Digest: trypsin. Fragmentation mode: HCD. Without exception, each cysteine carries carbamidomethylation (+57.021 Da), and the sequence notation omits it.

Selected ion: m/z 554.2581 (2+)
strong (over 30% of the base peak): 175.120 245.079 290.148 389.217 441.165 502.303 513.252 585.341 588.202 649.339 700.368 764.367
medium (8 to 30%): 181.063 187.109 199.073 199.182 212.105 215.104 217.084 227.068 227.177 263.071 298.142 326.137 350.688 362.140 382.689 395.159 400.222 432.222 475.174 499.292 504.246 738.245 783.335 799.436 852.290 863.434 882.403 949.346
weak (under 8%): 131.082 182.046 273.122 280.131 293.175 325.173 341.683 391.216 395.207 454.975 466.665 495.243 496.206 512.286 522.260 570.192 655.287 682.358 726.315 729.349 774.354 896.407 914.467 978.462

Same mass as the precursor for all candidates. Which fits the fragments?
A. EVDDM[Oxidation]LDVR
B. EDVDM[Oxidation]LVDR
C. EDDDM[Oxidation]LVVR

B fits best. The b and y ion matches total 8 for A, 12 for B and 5 for C.

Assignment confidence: high, 99%
Fragment annotation:
175.120	y(1)
290.148	y(2)
389.217	y(3)
502.303	y(4)
649.339	y(5)
325.173	y(5)++
764.367	y(6)
382.689	y(6)++
863.434	y(7)
432.222	y(7)++
978.462	y(8)
245.079	b(2)
273.122	y(2)-NH3
585.341	y(5)-CH4SO
293.175	y(5)-CH4SO++
700.368	y(6)-CH4SO
350.688	y(6)-CH4SO++
799.436	y(7)-CH4SO
400.222	y(7)-CH4SO++
914.467	y(8)-CH4SO
227.068	b(2)-H2O
326.137	b(3)-H2O
441.165	b(4)-H2O
588.202	b(5)-H2O
217.084	a(2)
522.260	prec-CH4SO++
187.109	internal DV-CO
215.104	internal DV
263.071	internal DM[Oxidation]
362.140	internal VDM[Oxidation]